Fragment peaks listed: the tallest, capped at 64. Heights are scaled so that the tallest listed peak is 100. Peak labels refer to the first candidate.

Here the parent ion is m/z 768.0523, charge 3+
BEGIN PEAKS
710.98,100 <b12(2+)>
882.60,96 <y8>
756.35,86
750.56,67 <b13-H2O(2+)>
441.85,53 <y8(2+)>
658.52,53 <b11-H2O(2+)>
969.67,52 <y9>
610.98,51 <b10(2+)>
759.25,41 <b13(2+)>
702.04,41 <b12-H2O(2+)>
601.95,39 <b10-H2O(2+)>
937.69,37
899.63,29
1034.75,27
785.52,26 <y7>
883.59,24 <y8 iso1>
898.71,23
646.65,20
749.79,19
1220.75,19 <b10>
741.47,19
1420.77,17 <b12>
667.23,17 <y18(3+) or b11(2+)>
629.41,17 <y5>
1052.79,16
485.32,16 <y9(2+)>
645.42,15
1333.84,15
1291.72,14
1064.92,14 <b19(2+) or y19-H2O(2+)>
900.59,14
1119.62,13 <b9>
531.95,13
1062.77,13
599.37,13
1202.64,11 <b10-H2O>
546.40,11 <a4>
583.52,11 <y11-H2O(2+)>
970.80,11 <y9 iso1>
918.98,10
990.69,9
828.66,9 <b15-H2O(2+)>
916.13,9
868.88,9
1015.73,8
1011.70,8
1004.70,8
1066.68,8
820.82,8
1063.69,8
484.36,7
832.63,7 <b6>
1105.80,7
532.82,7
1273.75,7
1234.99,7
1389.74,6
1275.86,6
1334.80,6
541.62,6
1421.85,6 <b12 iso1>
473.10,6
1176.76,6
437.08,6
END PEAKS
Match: (cam)-VFNREEGDDTLSPGVNQLVR (uncertain) / VFNREEGD(cam)DTLSPGVNQLVR (outside chance) / VFNREE(cam)GDDTLSPGVNQLVR (outside chance) / VFNREEGDD(cam)TLSPGVNQLVR (outside chance)
Positional isomers that this scan does not fully resolve.
Precursor neutral mass: 2301.135 Da

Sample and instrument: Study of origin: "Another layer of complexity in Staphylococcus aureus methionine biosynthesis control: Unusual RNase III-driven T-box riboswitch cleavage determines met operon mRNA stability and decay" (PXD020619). Taxon: Staphylococcus aureus subsp. aureus str. Newman. Sample details: strain: Newman; material: cells; medium: chemically defined medium without methionine; treatment: methionine addition after methionine deprivation; dose: 10 mM methionine. The protease used was trypsin. Low-resolution MS/MS; allow 0.5 m/z on fragment masses.